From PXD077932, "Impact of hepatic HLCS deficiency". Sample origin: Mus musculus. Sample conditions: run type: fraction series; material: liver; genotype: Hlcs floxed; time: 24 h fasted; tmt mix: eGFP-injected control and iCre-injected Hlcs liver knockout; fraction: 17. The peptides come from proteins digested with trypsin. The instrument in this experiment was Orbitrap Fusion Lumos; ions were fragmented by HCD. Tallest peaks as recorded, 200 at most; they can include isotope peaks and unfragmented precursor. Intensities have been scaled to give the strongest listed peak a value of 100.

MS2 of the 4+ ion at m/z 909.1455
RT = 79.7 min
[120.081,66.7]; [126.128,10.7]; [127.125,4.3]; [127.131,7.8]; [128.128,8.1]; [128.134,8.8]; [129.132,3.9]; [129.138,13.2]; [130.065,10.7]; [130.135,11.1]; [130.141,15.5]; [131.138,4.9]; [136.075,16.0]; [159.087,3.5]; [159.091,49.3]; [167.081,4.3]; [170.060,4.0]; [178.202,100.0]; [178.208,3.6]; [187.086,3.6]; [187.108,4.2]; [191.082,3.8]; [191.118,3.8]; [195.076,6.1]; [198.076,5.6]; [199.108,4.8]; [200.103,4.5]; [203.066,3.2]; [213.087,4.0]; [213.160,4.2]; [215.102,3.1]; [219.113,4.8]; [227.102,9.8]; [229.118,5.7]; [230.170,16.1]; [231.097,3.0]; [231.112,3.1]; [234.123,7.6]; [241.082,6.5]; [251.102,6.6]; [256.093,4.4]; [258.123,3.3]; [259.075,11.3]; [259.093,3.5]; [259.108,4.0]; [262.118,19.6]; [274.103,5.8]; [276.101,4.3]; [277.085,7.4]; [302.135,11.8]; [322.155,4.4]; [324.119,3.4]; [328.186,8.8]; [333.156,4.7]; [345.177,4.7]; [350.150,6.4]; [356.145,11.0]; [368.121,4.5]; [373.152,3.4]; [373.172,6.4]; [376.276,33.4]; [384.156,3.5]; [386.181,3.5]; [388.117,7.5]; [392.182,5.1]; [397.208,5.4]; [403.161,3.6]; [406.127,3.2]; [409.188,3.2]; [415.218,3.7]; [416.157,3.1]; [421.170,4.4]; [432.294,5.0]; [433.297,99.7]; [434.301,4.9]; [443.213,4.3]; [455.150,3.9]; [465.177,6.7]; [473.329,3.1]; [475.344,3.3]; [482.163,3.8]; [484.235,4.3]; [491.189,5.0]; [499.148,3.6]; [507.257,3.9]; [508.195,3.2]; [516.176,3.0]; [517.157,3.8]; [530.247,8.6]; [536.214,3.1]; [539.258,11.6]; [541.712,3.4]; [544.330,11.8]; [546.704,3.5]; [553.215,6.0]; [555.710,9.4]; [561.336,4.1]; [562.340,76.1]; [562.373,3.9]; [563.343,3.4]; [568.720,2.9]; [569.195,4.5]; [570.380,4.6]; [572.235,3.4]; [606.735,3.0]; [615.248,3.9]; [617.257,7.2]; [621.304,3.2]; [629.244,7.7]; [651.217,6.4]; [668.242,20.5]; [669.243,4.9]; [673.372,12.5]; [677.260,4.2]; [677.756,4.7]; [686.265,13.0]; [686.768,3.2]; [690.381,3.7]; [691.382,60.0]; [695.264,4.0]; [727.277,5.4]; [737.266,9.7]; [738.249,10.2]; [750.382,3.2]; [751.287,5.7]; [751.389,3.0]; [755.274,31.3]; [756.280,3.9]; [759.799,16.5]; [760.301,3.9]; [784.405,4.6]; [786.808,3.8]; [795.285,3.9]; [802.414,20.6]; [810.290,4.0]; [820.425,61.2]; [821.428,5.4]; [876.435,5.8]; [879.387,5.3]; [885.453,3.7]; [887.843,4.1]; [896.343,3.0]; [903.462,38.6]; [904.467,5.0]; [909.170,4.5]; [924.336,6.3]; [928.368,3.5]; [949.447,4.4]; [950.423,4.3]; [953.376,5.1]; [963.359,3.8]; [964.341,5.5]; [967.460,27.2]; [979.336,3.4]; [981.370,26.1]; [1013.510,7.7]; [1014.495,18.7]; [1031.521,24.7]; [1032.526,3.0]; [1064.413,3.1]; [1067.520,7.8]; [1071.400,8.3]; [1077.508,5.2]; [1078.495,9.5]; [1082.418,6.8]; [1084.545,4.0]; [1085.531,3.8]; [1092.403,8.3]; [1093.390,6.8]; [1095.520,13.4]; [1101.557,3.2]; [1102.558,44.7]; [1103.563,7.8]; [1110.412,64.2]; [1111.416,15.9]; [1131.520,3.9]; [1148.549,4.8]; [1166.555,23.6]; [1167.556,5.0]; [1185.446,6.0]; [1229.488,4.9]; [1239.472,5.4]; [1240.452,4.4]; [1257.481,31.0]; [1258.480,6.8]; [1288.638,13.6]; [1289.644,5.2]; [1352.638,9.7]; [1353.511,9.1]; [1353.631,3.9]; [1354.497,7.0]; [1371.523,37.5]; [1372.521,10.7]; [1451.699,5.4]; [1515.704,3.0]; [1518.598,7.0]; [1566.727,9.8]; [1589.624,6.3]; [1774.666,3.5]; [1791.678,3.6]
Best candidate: WNDHDSPEEFNFASDVLDYWAQM[+15.9949]EEEGK[+229.1629]
Assignment confidence: firm
Chemical formula: C158[13C]4H222N37[15N]O56S | Calculated monoisotopic mass: 3632.5517 Da | Error: +0.3 ppm | Share of listed intensity explained: 81% | Backbone bonds with an ion: 21 of 27 | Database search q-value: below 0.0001 | Protein: Acyl-coenzyme A synthetase ACSM1, mitochondrial (Acsm1, Q91VA0) | Position in protein: 36-63 | Taxon: Mus musculus | Precursor neutral mass: 3632.553 Da
Annotation: y2 433.297, y3 562.340, imm(F) 120.081, b9 1110.412, y5 820.425, y4 691.382, imm(W) 159.091, y8-CH4SO 1102.558, y6-CH4SO 903.462, b11 1371.523, y1 376.276, b6 755.274, b10 1257.481, y6 967.460, b8 981.370, y7-CH4SO 1031.521, y8 1166.555, y5-H2O 802.414, b5 668.242, int FN 262.118, b12 2+ 759.799, tag ion 230.170, imm(Y) 136.075, b9 13C 1111.416, reporter 130.141, y9-CH4SO 1288.638, y7 1095.520, reporter 129.138, b11 2+ 686.265, y4-H2O 673.372, int SDV 302.135, y3-H2O 544.330, y7-H2O 2+ 539.258, int M[+15.9949]E-H2O 259.075, reporter 130.135, int PEE 356.145, b11 13C 1372.521, reporter 126.128, b6-NH3 738.249, y11-CH4SO 1566.727, int PE 227.102, y9 1352.638, b6-H2O 737.266, y7-NH3 1078.495, b9 2+ 555.710, b11-H2O 1353.511, int DVL 328.186, reporter 128.134, b9-H2O 1092.403, reporter 128.128, reporter 127.131, y8-CH4SO 13C 1103.563, b10 2+ 629.244, int FN-CO 234.123, int M[+15.9949]EE-H2O 388.117, int M[+15.9949]E 277.085, int PEEFN 617.257, b11-NH3 1354.497, b12 1518.598, b10 13C 1258.480, b9-NH3 1093.390, a9 1082.418, int DYW 465.177, int EE-H2O 241.082, int YW 350.150, int ASDV 373.172, b5-NH3 651.217, b13 1589.624, b4 553.215, int ASD 274.103, int LD 229.118, b12-NH3 2+ 751.287, b8-NH3 964.341, b10-H2O 1239.472, y5 13C 821.428, y10-CH4SO 1451.699, a6 727.277, y7-H2O 1077.508, y9-CH4SO 13C 1289.644, int LDY 392.182, a8 953.376, y8 13C 1167.556, b8 2+ 491.189, y6-CH4SO 13C 904.467, a10 1229.488, reporter 131.138, b5 13C 669.243, y2 13C 434.301, int PE-CO 199.108, y8-H2O 1148.549, int FA 219.113, b11-NH3 2+ 677.756, int NFA 333.156, int AQ 200.103, int DHD 368.121, y6-H2O 949.447, b10-NH3 1240.452, int ASD-H2O 256.093, int YW-CO 322.155, int FASD 421.170, reporter 127.125, int QM[+15.9949] 276.101, y6 2+ 484.235, int DVLD 443.213, int DV-CO 187.108, b11-H2O 2+ 677.260, int VL 213.160, b15-NH3 2+ 887.843, reporter 129.132, b12 2+ 13C 760.301, int DHDS 455.150, y9 13C 1353.631, b6 13C 756.280, b8-H2O 963.359, b13-NH3 2+ 786.808, int FA-CO 191.118, int NDHD 482.163, int SDVL 415.218, b15 1791.678, b9-H2O 2+ 546.704, int EE 259.093, int WAQ 386.181, b15-NH3 1774.666, y3 13C 563.343, int WA 258.123, int FNF 409.188, b11 2+ 13C 686.768, int M[+15.9949]EE 406.127, int DS 203.066, int DV 215.102, int DYWA 536.214, b3 416.157, y7-CH4SO 13C 1032.526, int EE-CO 231.097, b15 2+ 896.343, y10 1515.704